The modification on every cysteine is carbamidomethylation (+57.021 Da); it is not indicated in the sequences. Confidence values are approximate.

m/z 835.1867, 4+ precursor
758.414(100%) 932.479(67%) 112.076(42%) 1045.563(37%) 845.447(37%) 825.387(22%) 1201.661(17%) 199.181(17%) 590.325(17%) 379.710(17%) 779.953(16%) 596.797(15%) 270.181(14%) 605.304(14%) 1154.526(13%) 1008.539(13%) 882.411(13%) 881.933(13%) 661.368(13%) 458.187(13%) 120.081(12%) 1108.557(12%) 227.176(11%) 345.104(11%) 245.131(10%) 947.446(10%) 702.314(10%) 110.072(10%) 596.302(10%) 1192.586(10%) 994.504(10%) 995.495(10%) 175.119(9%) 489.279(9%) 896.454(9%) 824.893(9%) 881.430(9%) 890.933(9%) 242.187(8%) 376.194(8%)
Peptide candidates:
1. IITHPNFNGNTLDNDIMLIK(fo)LSSPATLNSR [90%]
Modifications: formylation on K20
Molecular formula: C145H237N41O47S
Theoretical neutral mass: 3336.7136 Da
Precursor mass error: +1.2 ppm
Matched intensity: 81%
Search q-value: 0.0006
From protein: Trypsin (P00761)
Position in protein: 78-107
Observed mass: 3336.718 Da
Residues whose order the peaks leave open: T3-G9, L12-I19, N28-S29
Peak assignments: immonium H 110.072, immonium F 120.081, y1 175.119, a2 199.181, b2 227.176, internal IK(fo)-CO 242.187, internal IM 245.131, internal IK(fo) 270.181, internal DND 345.104, y3 376.194, y7 2+ 379.710, internal LDND 458.187, y4 489.279, y5 590.325, b11-H2O 2+ 596.302, b11-NH3 2+ 596.797, b11 2+ 605.304, y6 661.368, y7 758.414, b15-H2O 2+ 824.893, b15-NH3 2+ 825.387, y8 845.447, b16-H2O 2+ 881.430, b16-H2O 2+ 13C 881.933, y9 932.479, b17-NH3 2+ 947.446, b9 994.504, y10 1045.563, b10 1108.557, b11-NH3 1192.586, y11 1201.661

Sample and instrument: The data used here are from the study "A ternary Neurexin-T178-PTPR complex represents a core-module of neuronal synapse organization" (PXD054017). Species listed for the study: Mus musculus and Rattus norvegicus. enzyme=trypsin.